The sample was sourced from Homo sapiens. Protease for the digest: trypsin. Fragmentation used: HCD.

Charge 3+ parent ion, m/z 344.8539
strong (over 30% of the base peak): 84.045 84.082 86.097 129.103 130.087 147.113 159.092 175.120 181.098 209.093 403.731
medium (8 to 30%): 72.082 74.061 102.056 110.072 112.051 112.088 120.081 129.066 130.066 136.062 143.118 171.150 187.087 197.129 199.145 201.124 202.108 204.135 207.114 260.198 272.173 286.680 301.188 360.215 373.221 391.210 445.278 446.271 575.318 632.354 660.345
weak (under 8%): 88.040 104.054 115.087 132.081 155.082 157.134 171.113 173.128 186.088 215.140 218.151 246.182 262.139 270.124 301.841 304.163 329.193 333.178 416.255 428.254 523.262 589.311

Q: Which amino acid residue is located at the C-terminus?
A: K, lysine.

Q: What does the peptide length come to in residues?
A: The peptide is 9 residues long.

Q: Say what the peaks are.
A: 74.061 = y1²⁺ | 84.045 = imm(E-H2O) | 84.082 = imm(K-NH3) | 102.056 = a1 | 112.088 = imm(R-NH3) | 120.081 = imm(F) | 129.103 = y1-H2O | 130.087 = y1-NH3 | 147.113 = y1 | 201.124 = y2-NH3 | 209.093 = b2-H2O | 218.151 = y2 | 286.680 = y5²⁺ | 301.188 = y3-H2O | 301.841 = y8³⁺ | 360.215 = y6²⁺ | 391.210 = internal-SFR | 403.731 = y7²⁺ | 416.255 = y4

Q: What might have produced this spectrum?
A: {"EPSFRPTAK": "99%"}